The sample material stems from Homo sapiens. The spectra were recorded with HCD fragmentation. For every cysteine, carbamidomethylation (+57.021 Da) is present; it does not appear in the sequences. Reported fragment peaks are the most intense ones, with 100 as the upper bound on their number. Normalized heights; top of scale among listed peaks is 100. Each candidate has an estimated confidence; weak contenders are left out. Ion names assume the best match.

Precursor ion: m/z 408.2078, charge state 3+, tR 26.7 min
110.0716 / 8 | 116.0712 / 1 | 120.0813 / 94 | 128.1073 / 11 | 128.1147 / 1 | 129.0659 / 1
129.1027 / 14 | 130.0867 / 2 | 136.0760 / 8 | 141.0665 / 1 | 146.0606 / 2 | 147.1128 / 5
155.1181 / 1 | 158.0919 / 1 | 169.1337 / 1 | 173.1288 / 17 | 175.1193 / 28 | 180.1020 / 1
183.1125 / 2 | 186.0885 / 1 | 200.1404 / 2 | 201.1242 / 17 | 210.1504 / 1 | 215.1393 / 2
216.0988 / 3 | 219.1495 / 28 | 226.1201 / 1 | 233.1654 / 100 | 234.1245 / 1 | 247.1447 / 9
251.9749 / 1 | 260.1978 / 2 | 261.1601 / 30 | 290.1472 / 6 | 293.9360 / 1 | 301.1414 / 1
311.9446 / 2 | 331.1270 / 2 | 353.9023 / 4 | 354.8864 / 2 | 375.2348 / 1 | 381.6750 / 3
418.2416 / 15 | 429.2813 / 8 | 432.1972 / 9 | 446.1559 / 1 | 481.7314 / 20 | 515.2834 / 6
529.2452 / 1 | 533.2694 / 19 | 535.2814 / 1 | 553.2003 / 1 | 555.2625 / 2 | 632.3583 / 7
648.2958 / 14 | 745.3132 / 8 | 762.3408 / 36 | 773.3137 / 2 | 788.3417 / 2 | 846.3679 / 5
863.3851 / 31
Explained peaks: 120.08 = F immonium, 158.09 = y1-NH3, 173.13 = int(VT-CO), 175.12 = y1, 183.11 = int(VT-H2O), 201.12 = int(VT), 216.10 = int(TN), 219.15 = int(FV-CO), 233.17 = a2, 247.14 = int(FV), 261.16 = b2, 290.15 = y2, 331.13 = int(TNN(deam)), 381.68 = y6^2, 418.24 = y3, 432.20 = y7^2, 446.16 = int(TNN(deam)D), 481.73 = y8^2, 533.27 = y4, 555.26 = y9^2, 648.30 = y5, 745.31 = y6-NH3, 762.34 = y6, 788.34 = b7-NH3, 846.37 = y7-NH3, 863.39 = y7
Proposed sequence: LFVTNN(deam)DKDR, secure
Mods: deamidation on N6; Calculated monoisotopic mass: 1221.5990 Da; Precursor mass error: +2.1 ppm; Matched intensity: 82%; Bond coverage: 9 of 9; Protein match: DNA-dependent metalloprotease SPRTN (SPRTN, Q9H040); Protein positions: 118-127; Order taken from the database: none